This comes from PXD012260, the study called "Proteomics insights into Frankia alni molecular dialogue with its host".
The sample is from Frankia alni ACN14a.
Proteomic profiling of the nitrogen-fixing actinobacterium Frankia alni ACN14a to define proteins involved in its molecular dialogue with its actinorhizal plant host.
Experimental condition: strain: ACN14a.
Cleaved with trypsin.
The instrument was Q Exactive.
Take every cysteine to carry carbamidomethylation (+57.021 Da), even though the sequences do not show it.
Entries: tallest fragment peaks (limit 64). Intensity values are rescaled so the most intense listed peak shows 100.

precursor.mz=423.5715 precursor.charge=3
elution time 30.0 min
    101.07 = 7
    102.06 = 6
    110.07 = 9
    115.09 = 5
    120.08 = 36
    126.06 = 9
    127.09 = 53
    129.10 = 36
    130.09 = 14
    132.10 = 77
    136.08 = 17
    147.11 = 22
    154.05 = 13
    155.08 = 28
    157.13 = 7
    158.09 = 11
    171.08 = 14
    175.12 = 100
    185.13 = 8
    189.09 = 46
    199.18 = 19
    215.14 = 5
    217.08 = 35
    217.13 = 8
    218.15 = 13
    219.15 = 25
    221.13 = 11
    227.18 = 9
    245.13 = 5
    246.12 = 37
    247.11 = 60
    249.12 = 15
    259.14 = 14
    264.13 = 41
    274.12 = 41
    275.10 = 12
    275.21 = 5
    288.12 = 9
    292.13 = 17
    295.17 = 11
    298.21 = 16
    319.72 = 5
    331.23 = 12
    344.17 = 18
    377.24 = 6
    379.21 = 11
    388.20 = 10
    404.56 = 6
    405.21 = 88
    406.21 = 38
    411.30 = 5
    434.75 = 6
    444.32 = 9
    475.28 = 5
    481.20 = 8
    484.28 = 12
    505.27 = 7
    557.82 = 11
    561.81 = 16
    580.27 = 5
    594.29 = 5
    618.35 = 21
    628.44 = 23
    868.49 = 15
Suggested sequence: GPFVDDHLLKK
Assignment confidence: almost certain, 99%
Molecular formula: C59H93N15O16
Precursor error: +0.2 ppm
Bond coverage: 8 of 10
Stretches of unproven order: H7-L9
Matched peaks: 147.11 -> y1 | 275.21 -> y2 | 319.72 -> y5^2+ | 377.24 -> y6^2+ | 868.49 -> y7 | 434.75 -> y7^2+ | 484.28 -> y8^2+ | 557.82 -> y9^2+ | 404.56 -> y10^3+ | 155.08 -> b2 | 129.10 -> y1-H2O | 130.09 -> y1-NH3 | 475.28 -> y8-H2O^2+ | 127.09 -> a2 | 110.07 -> imm(H) | 120.08 -> imm(F)
Further peaks fit a co-eluting peptide: SEAIIIAK, 2+, precursor 422.76. Ions: 217.08 -> b2 | 218.15 -> y2 | 288.12 -> b3 | 331.23 -> y3 | 444.32 -> y4 | 628.44 -> y6